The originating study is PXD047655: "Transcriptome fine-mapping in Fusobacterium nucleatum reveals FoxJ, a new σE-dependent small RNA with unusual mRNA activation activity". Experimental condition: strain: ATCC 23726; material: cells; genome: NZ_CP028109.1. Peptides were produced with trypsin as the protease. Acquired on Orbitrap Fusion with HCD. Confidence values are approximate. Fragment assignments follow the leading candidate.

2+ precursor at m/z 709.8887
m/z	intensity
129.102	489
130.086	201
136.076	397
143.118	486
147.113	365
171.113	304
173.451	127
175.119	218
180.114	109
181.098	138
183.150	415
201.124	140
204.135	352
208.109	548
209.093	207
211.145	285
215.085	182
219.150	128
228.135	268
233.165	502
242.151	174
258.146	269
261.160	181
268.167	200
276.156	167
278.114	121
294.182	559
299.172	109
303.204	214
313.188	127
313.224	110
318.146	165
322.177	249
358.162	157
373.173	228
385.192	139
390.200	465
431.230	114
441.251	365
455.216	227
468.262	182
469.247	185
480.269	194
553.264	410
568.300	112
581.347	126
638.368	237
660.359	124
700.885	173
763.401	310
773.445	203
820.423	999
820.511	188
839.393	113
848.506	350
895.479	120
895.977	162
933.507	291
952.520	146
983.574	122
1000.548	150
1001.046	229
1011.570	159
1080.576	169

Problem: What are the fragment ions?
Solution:
* 129.102 = y1-H2O
* 130.086 = y1-NH3
* 136.076 = Y immonium
* 143.118 = internal IG-CO
* 147.113 = y1
* 171.113 = internal IG
* 183.150 = internal PI-CO
* 208.109 = b2-H2O
* 209.093 = b2-NH3
* 211.145 = internal PI
* 233.165 = internal IF-CO
* 258.146 = y2-H2O
* 261.160 = internal IF
* 268.167 = internal IGP
* 276.156 = y2
* 278.114 = internal YN
* 322.177 = b3-NH3
* 373.173 = y3-NH3
* 390.200 = y3
* 431.230 = internal GPLY
* 468.262 = b4-H2O
* 469.247 = b4-NH3
* 553.264 = y4
* 581.347 = b5-H2O
* 638.368 = b6-H2O
* 700.885 = precursor-H2O²⁺
* 763.401 = y6
* 820.423 = y7
* 848.506 = b8-H2O
* 933.507 = y8
* 1011.570 = b9-H2O
* 1080.576 = y9

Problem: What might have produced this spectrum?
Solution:
  QPIFIGPLYNEK	99%

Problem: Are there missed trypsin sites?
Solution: There are none.